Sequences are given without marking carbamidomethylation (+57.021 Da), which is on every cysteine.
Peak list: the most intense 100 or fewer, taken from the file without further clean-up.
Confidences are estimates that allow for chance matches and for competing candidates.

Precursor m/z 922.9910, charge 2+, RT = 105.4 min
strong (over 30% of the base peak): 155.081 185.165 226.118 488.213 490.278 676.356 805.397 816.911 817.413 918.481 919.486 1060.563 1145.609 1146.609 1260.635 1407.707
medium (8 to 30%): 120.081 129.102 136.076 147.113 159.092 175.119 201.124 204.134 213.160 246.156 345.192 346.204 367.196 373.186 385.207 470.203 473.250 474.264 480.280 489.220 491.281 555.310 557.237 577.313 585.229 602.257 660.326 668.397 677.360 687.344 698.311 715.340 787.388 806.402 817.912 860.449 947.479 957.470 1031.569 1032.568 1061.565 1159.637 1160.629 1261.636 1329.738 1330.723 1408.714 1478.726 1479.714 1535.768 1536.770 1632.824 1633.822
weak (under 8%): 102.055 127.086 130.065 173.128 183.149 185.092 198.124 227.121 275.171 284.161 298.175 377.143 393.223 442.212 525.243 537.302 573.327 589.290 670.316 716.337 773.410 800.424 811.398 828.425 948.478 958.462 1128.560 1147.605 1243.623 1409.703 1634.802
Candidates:
1) VLPGAFDNLLEWPFAR	very strong
Theoretical neutral mass: 1843.9621 Da
Matched intensity: 68%
Bonds covered: 13 of 15
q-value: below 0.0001
From protein: TNF receptor-associated factor 4 (TRAF4, Q9BUZ4)
Protein positions: 369-384
Neutral mass: 1843.967 Da
Residues whose order the peaks leave open: V1-L2, G4-A5
Peak annotations: 102.055 is imm(E), 120.081 is imm(F), 127.086 is int. PG-CO, 155.081 is int. PG, 159.092 is imm(W), 175.119 is y1, 185.165 is a2, 213.160 is b2, 226.118 is int. PGA, 227.121 is int. PGA M+1, 246.156 is y2, 373.186 is int. PGAF, 377.143 is int. FDN, 393.223 is y3, 473.250 is y4-NH3, 488.213 is int. PGAFD, 489.220 is int. PGAFD M+1, 490.278 is y4, 491.281 is y4 M+1, 602.257 is int. PGAFDN, 676.356 is y5, 677.360 is y5 M+1, 787.388 is y6-H2O, 805.397 is y6, 806.402 is y6 M+1, 816.911 is y14++, 817.413 is y14++ M+1, 817.912 is y14++ M+2, 918.481 is y7, 919.486 is y7 M+1, 1031.569 is y8, 1032.568 is y8 M+1, 1145.609 is y9, 1146.609 is y9 M+1, 1147.605 is y9 M+2, 1260.635 is y10, 1261.636 is y10 M+1, 1407.707 is y11, 1408.714 is y11 M+1, 1535.768 is y13, 1536.770 is y13 M+1, 1632.824 is y14, 1633.822 is y14 M+1

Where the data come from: In terms of species, the sample is from Homo sapiens. Recorded for this sample: strain: VCaP; material: prostate cancer cell line. Digestion enzyme: trypsin. Acquisition details: instrument Q Exactive Plus, fragmentation HCD.